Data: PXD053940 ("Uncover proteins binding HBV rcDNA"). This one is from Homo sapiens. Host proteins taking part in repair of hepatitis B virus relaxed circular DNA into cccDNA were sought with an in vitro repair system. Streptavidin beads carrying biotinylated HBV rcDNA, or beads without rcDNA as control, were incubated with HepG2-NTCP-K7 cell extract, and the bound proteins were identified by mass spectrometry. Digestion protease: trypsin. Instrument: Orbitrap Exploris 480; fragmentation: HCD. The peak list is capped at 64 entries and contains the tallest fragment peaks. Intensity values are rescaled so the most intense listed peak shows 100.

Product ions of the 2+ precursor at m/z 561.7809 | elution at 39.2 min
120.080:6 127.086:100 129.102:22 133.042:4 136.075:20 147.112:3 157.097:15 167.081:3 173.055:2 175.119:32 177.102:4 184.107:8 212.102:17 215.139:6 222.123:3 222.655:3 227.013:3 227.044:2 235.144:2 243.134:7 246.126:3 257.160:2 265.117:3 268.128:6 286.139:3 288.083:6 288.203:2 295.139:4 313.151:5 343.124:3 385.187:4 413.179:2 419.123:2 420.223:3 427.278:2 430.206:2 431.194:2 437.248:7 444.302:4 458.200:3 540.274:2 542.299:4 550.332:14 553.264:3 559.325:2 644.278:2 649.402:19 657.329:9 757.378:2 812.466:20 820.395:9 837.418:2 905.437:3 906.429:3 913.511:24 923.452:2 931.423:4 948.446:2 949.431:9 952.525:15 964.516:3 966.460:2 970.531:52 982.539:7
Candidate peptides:
#1 [Carbamyl]-LEYDDLRR, 0.90
Formula: C47H75N15O17; Precursor error: +0.6 ppm; Intensity explained: 27%; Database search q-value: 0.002; Protein's organism: Homo sapiens
Fragment ions:
- y1, 175.119
- y3, 444.302
- y4, 559.325
- y6, 837.418
- y7, 966.460
- b1, 157.097
- b2, 286.139
- b7, 948.446
- y3-NH3, 427.278
- y4-NH3, 542.299
- y5-NH3, 657.329
- y6-NH3, 820.395
- y7-NH3, 949.431
- b2-H2O, 268.128
- b3-H2O, 431.194
- a1, 129.102
- prec-NH3^2, 553.264
- imm Y, 136.075